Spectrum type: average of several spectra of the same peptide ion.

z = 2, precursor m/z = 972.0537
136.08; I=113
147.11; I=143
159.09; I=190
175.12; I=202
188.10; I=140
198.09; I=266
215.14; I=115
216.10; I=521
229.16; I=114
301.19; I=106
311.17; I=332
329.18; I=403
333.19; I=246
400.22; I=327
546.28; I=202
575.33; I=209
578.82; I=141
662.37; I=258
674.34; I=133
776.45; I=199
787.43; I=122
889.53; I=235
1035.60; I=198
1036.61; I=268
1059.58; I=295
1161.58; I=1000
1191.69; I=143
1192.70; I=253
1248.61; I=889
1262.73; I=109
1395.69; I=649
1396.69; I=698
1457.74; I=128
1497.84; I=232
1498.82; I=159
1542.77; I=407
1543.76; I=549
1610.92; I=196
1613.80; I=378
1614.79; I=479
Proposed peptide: VLEVRGEYLPIVELWK
Posterior probability: 90%
Close rivals: none close
Modified residues: none | Molecular formula: C93H147N21O24 | Bond coverage: 5 of 15
Assigned peaks:
ion	m/z
y1+	147.11
y2+	333.19
b9+	1059.58
b10++	578.82
b13+	1497.84
b14+	1610.92
Imm-Y	136.08
Imm-W	159.09
b13+ 13C	1498.82

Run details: organism=Escherichia coli. Fragmented using HCD.